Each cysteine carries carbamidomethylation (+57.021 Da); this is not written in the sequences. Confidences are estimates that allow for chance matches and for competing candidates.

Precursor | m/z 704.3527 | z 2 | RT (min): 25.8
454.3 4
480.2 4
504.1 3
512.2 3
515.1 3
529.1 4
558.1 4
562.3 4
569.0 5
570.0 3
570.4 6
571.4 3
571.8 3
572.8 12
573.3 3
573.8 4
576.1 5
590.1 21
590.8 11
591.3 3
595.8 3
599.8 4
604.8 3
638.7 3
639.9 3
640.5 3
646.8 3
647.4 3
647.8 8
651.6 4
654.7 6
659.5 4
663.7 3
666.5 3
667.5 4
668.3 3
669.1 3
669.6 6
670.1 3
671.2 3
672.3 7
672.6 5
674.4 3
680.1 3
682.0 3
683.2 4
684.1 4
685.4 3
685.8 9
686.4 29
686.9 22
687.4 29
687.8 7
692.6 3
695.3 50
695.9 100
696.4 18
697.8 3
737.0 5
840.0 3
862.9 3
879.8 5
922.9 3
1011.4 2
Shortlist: {"QASELDKDVTSSK": 0.90}
Formula: C57H98N16O25 | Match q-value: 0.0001 | Neutral mass: 1406.691 Da | Order not shown by the fragments: Q1-K13
Labelled peaks: 512.2 b5-NH3 | 695.3 parent-H2O++

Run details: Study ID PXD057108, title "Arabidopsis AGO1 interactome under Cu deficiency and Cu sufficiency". Source organism: Arabidopsis thaliana. Sample conditions: strain: Col-0; material: seedlings; time: 12 days growth; extract: Strep-Tactin affinity purification of TST-AGO1 complexes. The digesting enzyme was trypsin. Acquisition: CID on Orbitrap Fusion. The fragment scans are low resolution (about ±0.5 m/z).